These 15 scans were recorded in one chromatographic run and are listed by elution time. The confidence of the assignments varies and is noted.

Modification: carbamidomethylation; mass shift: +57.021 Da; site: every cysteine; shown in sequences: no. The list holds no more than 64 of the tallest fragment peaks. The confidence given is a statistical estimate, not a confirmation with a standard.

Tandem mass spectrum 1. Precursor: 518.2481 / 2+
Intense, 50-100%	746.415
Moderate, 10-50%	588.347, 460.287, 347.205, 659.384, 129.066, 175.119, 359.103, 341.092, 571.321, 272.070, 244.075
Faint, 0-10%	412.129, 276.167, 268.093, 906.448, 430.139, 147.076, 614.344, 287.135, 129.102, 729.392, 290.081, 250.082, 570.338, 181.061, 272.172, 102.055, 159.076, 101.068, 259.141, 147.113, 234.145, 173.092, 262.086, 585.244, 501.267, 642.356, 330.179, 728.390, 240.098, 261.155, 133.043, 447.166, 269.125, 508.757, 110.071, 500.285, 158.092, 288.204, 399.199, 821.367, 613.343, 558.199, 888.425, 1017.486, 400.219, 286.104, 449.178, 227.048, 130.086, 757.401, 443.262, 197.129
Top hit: ECSAQIATR [very strong, 99%]
PTMs: only the fixed ones | Matched intensity: 72% | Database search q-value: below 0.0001 | Protein: Malic enzyme (g.35329, A0A1B6FNU9)
Annotated peaks:
| m/z | ion |
|---|---|
| 102.06 | a1 |
| 133.04 | C(cam) immonium |
| 158.09 | y1-NH3 |
| 159.08 | internal SA |
| 173.09 | internal AT |
| 175.12 | y1 |
| 259.14 | y2-NH3 |
| 262.09 | a2 |
| 269.13 | internal SAQ-H2O |
| 272.07 | b2-H2O |
| 276.17 | y2 |
| 287.14 | internal SAQ |
| 290.08 | b2 |
| 330.18 | y3-NH3 |
| 347.21 | y3 |
| 359.10 | b3-H2O |
| 400.22 | internal SAQI |
| 430.14 | b4-H2O |
| 443.26 | y4-NH3 |
| 447.17 | internal CSAQ |
| 460.29 | y4 |
| 558.20 | b5-H2O |
| 570.34 | y5-H2O |
| 571.32 | y5-NH3 |
| 588.35 | y5 |
| 642.36 | y6-NH3 |
| 659.38 | y6 |
| 729.39 | y7-NH3 |
| 746.42 | y7 |
| 906.45 | y8 |

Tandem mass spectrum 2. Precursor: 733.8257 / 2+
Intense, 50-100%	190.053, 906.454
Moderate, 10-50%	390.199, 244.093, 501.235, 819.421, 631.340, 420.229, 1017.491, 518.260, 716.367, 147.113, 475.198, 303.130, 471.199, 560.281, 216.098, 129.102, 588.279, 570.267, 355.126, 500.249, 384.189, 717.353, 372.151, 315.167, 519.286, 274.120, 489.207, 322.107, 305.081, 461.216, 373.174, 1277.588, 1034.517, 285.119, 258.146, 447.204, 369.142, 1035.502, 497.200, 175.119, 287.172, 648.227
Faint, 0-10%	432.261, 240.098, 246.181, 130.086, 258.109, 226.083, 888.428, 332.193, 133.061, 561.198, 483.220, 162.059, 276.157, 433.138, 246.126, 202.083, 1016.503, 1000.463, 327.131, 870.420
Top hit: (+42.01)-M(+15.99)DQQSSTLQNEK [very strong, 99%]
PTMs: acetylation on the N-terminus and oxidation on M1 | Matched intensity: 61% | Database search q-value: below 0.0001
Annotated peaks:
| m/z | ion |
|---|---|
| 129.10 | y1-H2O |
| 130.09 | y1-NH3 |
| 147.11 | y1 |
| 162.06 | a1 |
| 190.05 | b1 |
| 216.10 | internal QS |
| 244.09 | internal DQ |
| 258.15 | y2-H2O |
| 276.16 | y2 |
| 285.12 | internal QSS-H2O |
| 303.13 | internal QSS |
| 305.08 | b2 |
| 369.14 | b3-CH4SO |
| 372.15 | internal DQQ |
| 373.17 | y3-NH3 |
| 390.20 | y3 |
| 433.14 | b3 |
| 497.20 | b4-CH4SO |
| 500.25 | y4-H2O |
| 501.24 | y4-NH3 |
| 518.26 | y4 |
| 561.20 | b4 |
| 631.34 | y5 |
| 648.23 | b5 |
| 819.42 | y7 |
| 906.45 | y8 |
| 1016.50 | y9-H2O |
| 1017.49 | y9-NH3 |
| 1034.52 | y9 |
| 1277.59 | y11 |

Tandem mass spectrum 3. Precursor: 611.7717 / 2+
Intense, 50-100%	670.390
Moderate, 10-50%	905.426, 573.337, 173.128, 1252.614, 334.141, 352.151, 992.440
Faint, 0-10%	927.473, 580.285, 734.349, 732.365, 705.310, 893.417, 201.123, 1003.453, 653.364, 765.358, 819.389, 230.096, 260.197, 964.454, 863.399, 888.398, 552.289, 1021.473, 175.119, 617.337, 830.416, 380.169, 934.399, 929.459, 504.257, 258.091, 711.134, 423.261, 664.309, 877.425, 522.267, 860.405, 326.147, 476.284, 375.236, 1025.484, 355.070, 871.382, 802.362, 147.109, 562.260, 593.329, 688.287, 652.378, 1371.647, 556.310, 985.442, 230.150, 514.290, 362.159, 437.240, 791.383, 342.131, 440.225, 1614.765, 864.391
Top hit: EETMDINNTR [strong, 90%]
PTMs: none | Matched intensity: 8% | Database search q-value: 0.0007 | Protein: Dynein regulatory complex protein 1 (g.11809, A0A1B6H2U9)
Annotated peaks:
| m/z | ion |
|---|---|
| 175.12 | y1 |
| 342.13 | b3-H2O |
| 504.26 | y4 |
| 617.34 | y5 |
| 732.37 | y6 |
| 863.40 | y7 |
| 964.45 | y8 |

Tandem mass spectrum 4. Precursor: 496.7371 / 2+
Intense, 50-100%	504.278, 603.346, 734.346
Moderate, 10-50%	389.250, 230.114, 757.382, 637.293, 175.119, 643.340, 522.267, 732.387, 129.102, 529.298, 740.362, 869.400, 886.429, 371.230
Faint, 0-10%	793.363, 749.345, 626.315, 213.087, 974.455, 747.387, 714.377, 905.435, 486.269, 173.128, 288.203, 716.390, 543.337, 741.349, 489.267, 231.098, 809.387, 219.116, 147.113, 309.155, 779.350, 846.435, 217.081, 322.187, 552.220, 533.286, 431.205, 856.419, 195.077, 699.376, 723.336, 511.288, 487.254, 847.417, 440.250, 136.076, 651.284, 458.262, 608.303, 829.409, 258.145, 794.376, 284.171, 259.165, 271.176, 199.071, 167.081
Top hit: QAEMMINR [strong, 85%]
PTMs: none | Matched intensity: 5% | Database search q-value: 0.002 | Protein: Serpin domain-containing protein (g.18495, A0A1B6H0X9)
Annotated peaks:
| m/z | ion |
|---|---|
| 175.12 | y1 |
| 533.29 | y4 |
| 793.36 | y6 |
Probable second peptide in the scan: KLESANNEVDTLR (3+), giving y2 288.20, b3 371.23, y3 389.25, b4 458.26, y4 504.28, b5 529.30, y5 603.35, b6 643.34, y6 732.39, b7 757.38, y7 846.44, b8 886.43

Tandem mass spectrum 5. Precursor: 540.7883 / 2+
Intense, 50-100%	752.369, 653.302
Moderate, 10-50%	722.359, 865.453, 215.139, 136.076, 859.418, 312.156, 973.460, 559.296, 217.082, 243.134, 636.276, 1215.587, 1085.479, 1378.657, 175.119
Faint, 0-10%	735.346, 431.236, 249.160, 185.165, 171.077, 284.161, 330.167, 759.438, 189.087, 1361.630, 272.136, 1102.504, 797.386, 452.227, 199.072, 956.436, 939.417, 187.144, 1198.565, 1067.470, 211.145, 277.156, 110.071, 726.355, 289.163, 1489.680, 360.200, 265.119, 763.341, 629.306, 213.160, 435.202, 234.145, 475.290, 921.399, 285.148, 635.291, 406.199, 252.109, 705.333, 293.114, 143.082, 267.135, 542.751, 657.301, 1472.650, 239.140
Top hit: TGYGNLAAVSK [moderate, 70%]
Annotated peaks:
| m/z | ion |
|---|---|
| 136.08 | Y immonium |
| 234.15 | y2 |
| 475.29 | y5 |
| 759.44 | y8 |
Probable second peptide in the scan: LEYLENHYQAANR (3+), giving y1 175.12, b2 243.13, y2 289.16, y3 360.20, b3 406.20, y4 431.24, y5 559.30, y6 722.36, y7 859.42, y8 973.46, y9 1102.50, y10 1215.59, y11 1378.66

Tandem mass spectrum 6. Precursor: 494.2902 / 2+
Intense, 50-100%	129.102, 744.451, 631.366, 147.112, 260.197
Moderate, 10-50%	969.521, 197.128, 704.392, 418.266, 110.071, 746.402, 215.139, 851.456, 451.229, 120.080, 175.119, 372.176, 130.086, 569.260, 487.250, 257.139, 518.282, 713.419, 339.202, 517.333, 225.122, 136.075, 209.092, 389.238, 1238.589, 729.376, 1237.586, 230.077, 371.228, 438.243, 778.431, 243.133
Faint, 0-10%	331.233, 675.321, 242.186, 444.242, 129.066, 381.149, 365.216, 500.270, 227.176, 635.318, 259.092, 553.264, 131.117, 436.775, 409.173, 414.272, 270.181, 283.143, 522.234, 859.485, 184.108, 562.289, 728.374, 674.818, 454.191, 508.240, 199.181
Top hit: DKLIEELK [strong, 90%]
PTMs: none | Matched intensity: 38%
Annotated peaks:
| m/z | ion |
|---|---|
| 129.10 | y1-H2O |
| 130.09 | y1-NH3 |
| 147.11 | y1 |
| 242.19 | y2-H2O |
| 260.20 | y2 |
| 339.20 | b3-H2O |
| 371.23 | y3-H2O |
| 372.18 | internal IEE |
| 389.24 | y3 |
| 436.78 | y7²⁺ |
| 500.27 | y4-H2O |
| 518.28 | y4 |
| 631.37 | y5 |
| 728.37 | b6 |
| 744.45 | y6 |

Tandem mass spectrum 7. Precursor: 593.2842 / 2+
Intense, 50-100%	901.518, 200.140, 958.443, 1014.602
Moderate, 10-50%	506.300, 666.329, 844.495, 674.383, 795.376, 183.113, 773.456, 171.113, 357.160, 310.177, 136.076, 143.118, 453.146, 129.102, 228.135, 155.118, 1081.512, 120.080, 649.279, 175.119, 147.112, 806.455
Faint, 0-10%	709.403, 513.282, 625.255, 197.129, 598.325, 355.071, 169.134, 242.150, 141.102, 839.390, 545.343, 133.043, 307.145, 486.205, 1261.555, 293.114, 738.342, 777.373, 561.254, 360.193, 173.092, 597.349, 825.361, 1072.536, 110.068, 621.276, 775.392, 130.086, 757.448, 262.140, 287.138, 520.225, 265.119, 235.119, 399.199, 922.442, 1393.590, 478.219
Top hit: NIYECPVYK [very strong, 99%]
PTMs: only the fixed ones | Matched intensity: 43% | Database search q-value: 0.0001
Annotated peaks:
| m/z | ion |
|---|---|
| 129.10 | y1-H2O |
| 130.09 | y1-NH3 |
| 133.04 | C(cam) immonium |
| 136.08 | Y immonium |
| 147.11 | y1 |
| 200.14 | a2 |
| 228.14 | b2 |
| 310.18 | y2 |
| 357.16 | internal CPV |
| 360.19 | internal PVY |
| 453.15 | internal YEC |
| 486.21 | internal ECPV |
| 506.30 | y4 |
| 520.23 | internal CPVY |
| 666.33 | y5 |
| 777.37 | y6-H2O |
| 795.38 | y6 |
| 958.44 | y7 |
Probable second peptide in the scan: AVIGAVEELKR (2+), giving b2 171.11, y1 175.12, y4 545.34, y5 674.38, y6 773.46, y7 844.50, y8 901.52, y9 1014.60

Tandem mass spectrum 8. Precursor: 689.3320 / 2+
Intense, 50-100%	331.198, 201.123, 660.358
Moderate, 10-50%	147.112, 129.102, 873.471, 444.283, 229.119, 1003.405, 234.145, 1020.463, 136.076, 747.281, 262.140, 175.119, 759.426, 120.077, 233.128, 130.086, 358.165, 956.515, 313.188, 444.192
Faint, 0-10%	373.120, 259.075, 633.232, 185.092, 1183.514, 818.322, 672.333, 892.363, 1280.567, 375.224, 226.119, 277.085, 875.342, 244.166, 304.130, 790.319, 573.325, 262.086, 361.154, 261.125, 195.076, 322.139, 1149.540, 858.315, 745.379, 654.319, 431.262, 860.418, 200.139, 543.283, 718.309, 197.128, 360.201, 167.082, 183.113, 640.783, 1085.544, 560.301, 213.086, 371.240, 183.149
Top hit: DLEM(+15.99)NVSELPSK [very strong, 99%]
PTMs: oxidation on M4 | Matched intensity: 57% | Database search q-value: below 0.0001
Annotated peaks:
| m/z | ion |
|---|---|
| 129.10 | y1-H2O |
| 130.09 | y1-NH3 |
| 147.11 | y1 |
| 167.08 | internal PS-H2O |
| 185.09 | internal PS |
| 201.12 | a2 |
| 229.12 | b2 |
| 234.15 | y2 |
| 259.08 | internal EM(+15.99)-H2O |
| 262.09 | internal M(+15.99)N |
| 277.09 | internal EM(+15.99) |
| 313.19 | y3-H2O |
| 331.20 | y3 |
| 358.17 | b3 |
| 361.15 | internal M(+15.99)NV |
| 444.28 | y4 |
| 573.33 | y5 |
| 660.36 | y6 |
| 718.31 | b6 |
| 759.43 | y7 |
| 873.47 | y8 |
| 1085.54 | y10-CH4SO |
| 1149.54 | y10 |

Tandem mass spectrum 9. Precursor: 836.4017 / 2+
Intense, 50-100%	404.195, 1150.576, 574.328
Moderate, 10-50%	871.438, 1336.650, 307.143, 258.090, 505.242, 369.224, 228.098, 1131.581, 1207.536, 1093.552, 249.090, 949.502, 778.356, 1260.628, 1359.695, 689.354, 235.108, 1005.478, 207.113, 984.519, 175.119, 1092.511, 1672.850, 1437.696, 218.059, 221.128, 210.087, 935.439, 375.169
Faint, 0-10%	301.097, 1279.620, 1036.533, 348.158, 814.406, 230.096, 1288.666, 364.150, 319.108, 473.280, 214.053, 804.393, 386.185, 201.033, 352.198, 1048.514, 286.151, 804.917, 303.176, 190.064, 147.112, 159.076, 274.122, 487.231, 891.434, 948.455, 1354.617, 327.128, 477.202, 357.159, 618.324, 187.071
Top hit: TM(+15.99)VEFLGQM(+15.99)AYPPR [strong, 90%]
PTMs: oxidation on M2 and oxidation on M9 | Matched intensity: 19% | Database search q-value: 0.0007 | Protein: Cytosol aminopeptidase (g.22067, A0A1B6F8M8)
Annotated peaks:
| m/z | ion |
|---|---|
| 175.12 | y1 |
| 249.09 | b2 |
| 348.16 | b3 |
| 352.20 | y3-NH3 |
| 369.22 | y3 |
| 477.20 | b4 |
| 804.39 | p-CH4SO²⁺ |
| 871.44 | y8-CH4SO |
| 935.44 | y8 |
| 984.52 | y9-CH4SO |
| 1048.51 | y9 |
| 1260.63 | y11-CH4SO |
| 1359.70 | y12-CH4SO |
Probable second peptide in the scan: GCTFDSGGICLTPCK (2+), giving y1 147.11, b2 218.06, y2 307.14, b3 319.11, y3 404.20, y4 505.24, y5 618.32, y6 778.36, y9 1005.48, y10 1092.51, y11 1207.54, y12 1354.62

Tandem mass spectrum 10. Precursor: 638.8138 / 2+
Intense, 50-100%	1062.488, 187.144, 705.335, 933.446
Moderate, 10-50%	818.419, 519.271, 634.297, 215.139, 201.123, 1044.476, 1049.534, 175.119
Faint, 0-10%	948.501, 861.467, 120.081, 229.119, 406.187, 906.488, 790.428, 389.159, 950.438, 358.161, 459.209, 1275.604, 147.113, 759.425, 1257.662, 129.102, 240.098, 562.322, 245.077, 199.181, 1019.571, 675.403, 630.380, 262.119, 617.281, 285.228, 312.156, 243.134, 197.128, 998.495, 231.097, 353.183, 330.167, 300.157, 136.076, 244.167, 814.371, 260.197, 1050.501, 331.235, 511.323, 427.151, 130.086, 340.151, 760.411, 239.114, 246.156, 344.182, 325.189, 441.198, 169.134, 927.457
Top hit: TLEDLADLCAR [very strong, 99%]
PTMs: only the fixed ones | Matched intensity: 71% | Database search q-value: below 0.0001 | Protein: Adenylate kinase 8 (g.17933, A0A1B6FAH0)
Annotated peaks:
| m/z | ion |
|---|---|
| 175.12 | y1 |
| 187.14 | a2 |
| 197.13 | b2-H2O |
| 215.14 | b2 |
| 243.13 | internal LE |
| 245.08 | internal ED |
| 246.16 | y2 |
| 300.16 | internal DLA |
| 340.15 | internal LED-H2O |
| 344.18 | b3 |
| 358.16 | internal LED |
| 389.16 | y3-NH3 |
| 406.19 | y3 |
| 441.20 | b4-H2O |
| 459.21 | b4 |
| 519.27 | y4 |
| 634.30 | y5 |
| 705.34 | y6 |
| 818.42 | y7 |
| 933.45 | y8 |
| 1044.48 | y9-H2O |
| 1062.49 | y9 |
Probable second peptide in the scan: DLTSADLSNLTK (2+), giving y1 147.11, b2 229.12, b3 330.17, y5 562.32, y6 675.40, y7 790.43, y8 861.47, y9 948.50

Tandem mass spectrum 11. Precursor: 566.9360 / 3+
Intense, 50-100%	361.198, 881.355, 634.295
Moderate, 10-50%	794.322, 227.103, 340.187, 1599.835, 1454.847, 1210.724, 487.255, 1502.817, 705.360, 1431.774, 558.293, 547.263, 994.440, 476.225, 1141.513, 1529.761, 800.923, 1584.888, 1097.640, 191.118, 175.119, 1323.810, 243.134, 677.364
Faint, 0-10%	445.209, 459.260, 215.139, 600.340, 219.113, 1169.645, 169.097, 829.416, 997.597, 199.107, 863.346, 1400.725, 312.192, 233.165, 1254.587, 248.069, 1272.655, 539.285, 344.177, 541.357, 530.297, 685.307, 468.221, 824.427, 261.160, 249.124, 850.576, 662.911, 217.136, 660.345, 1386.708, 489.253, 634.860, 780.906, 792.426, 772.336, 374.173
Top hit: FAPEIFISCSADWR [very strong, 99%]
PTMs: only the fixed ones | Matched intensity: 65% | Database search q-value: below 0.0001 | Protein: Uncharacterized protein (g.24733, A0A1B6GIP3)
Annotated peaks:
| m/z | ion |
|---|---|
| 169.10 | internal AP |
| 175.12 | y1 |
| 191.12 | a2 |
| 199.11 | internal PE-CO |
| 215.14 | internal EI-CO |
| 219.11 | b2 |
| 227.10 | internal PE |
| 233.17 | internal IF-CO |
| 243.13 | internal EI |
| 248.07 | internal SC |
| 261.16 | internal IF |
| 340.19 | internal PEI |
| 361.20 | y2 |
| 445.21 | b4 |
| 476.23 | y3 |
| 487.26 | internal PEIF |
| 530.30 | a5 |
| 547.26 | y4 |
| 558.29 | b5 |
| 600.34 | internal PEIFI |
| 634.30 | y5 |
| 677.36 | a6 |
| 705.36 | b6 |
| 794.32 | y6 |
| 863.35 | y7-H2O |
| 881.36 | y7 |
| 994.44 | y8 |
| 1141.51 | y9 |
| 1254.59 | y10 |

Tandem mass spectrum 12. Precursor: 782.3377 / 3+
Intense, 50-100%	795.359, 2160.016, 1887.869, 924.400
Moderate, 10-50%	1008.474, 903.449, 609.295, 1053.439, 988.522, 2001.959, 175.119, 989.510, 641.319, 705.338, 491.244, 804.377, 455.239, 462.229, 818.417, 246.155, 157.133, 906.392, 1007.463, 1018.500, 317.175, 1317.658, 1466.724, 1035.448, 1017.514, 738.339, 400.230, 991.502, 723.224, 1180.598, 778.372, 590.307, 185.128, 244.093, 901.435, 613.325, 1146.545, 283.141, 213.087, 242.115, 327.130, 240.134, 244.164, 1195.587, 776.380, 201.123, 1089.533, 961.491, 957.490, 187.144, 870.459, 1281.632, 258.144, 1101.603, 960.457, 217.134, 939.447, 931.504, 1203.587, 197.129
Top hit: CAMCEAMDGSMIGIIDVTNEK [strong, 90%]
PTMs: only the fixed ones | Matched intensity: 13% | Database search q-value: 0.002
Annotated peaks:
| m/z | ion |
|---|---|
| 258.14 | y2-H2O |
| 491.24 | y4 |
| 590.31 | y5 |
| 705.34 | y6 |
| 723.22 | b6 |
| 818.42 | y7 |
| 931.50 | y8 |
| 988.52 | y9 |
| 1101.60 | y10 |

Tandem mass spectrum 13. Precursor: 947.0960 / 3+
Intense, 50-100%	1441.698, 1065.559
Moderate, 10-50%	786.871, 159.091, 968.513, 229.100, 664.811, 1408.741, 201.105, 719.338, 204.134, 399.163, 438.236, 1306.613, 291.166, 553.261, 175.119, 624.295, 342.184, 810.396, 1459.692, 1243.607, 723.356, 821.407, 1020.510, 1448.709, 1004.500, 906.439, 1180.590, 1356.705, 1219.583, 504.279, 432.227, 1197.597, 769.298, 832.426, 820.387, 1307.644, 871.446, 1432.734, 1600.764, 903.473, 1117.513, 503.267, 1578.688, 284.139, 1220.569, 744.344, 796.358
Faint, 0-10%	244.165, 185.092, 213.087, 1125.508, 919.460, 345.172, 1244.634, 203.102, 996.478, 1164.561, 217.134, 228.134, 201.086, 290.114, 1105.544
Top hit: TTPMLASMIEWDHSNEWSVADFSGK [strong, 90%]
PTMs: none | Matched intensity: 22% | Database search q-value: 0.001 | Protein: Malonyl-CoA:ACP transacylase (MAT) domain-containing protein (g.38079, A0A1B6FMW8)
Annotated peaks:
| m/z | ion |
|---|---|
| 159.09 | W immonium |
| 185.09 | b2-H2O |
| 203.10 | b2 |
| 204.13 | y2 |
| 290.11 | internal ASM |
| 291.17 | y3 |
| 342.18 | internal PML |
| 438.24 | y4 |
| 553.26 | y5 |
| 624.30 | y6 |
| 723.36 | y7 |
| 810.40 | y8 |
| 996.48 | y9 |
| 1125.51 | y10 |
| 1578.69 | y14 |

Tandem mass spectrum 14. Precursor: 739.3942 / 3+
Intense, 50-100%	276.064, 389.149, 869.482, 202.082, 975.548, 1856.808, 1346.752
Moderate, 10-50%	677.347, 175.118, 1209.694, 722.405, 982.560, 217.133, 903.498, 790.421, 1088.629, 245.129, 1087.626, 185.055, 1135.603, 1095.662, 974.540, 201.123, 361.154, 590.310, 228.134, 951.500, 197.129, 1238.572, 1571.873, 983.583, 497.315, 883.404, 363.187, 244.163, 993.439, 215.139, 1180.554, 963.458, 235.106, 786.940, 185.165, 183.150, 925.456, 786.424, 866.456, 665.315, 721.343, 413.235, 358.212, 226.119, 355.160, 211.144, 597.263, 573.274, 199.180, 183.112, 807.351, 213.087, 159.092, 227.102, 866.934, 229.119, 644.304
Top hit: SNLGLCPQHNLLFSFLTVR [very strong, 99%]
PTMs: only the fixed ones | Matched intensity: 26% | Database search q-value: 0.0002 | Protein: ABC transporter domain-containing protein (g.37359, A0A1B6GZC0)
Annotated peaks:
| m/z | ion |
|---|---|
| 175.12 | y1 |
| 185.06 | b2-NH3 |
| 202.08 | b2 |
| 355.16 | b4-NH3 |
| 358.21 | y3-NH3 |
| 786.42 | y13²⁺ |
| 866.46 | y14²⁺ |
| 869.48 | y7 |
| 951.50 | y16²⁺ |
| 982.56 | y8 |
| 1095.66 | y9 |
| 1209.69 | y10 |
| 1346.75 | y11 |
| 1571.87 | y13 |

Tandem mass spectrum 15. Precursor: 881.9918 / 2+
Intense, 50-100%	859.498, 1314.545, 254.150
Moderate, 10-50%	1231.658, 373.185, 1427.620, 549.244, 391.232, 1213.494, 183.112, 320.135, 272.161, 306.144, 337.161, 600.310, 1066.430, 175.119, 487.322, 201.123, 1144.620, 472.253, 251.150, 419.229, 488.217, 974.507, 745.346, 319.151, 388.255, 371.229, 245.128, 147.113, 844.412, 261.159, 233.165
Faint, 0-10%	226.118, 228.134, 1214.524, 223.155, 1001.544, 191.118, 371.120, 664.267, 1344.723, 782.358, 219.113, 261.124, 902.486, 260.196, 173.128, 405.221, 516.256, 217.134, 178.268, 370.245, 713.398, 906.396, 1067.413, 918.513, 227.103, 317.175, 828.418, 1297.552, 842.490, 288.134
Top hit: LSAFISGLDPFQVQLK [very strong, 99%]
PTMs: none | Matched intensity: 50% | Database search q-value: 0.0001 | Protein: Uncharacterized protein (g.22145, A0A1B6GCI3)
Annotated peaks:
| m/z | ion |
|---|---|
| 147.11 | y1 |
| 173.13 | a2 |
| 183.11 | b2-H2O |
| 201.12 | b2 |
| 254.15 | b3-H2O |
| 260.20 | y2 |
| 272.16 | b3 |
| 288.13 | internal SAF-H2O |
| 306.14 | internal SAF |
| 370.25 | y3-H2O |
| 371.23 | y3-NH3 |
| 373.19 | internal PFQ |
| 388.26 | y3 |
| 391.23 | a4 |
| 419.23 | b4 |
| 472.25 | internal PFQV |
| 487.32 | y4 |
| 600.31 | internal PFQVQ |
| 713.40 | internal PFQVQL |
| 842.49 | y7-NH3 |
| 859.50 | y7 |
| 1001.54 | b10 |
| 1144.62 | y10 |
| 1231.66 | y11 |

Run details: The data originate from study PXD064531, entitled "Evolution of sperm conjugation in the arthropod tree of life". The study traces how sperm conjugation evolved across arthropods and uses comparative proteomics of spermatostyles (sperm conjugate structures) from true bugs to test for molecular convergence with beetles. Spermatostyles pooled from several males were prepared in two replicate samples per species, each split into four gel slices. Conditions of this sample: organism: Cuerna striata; material: spermatostyles (pooled from several males); extract: SDS-PAGE gel slice, in-gel tryptic digest; fraction: gel slice 2. Cleaved with trypsin. The mass spectrometer was Orbitrap Fusion Lumos.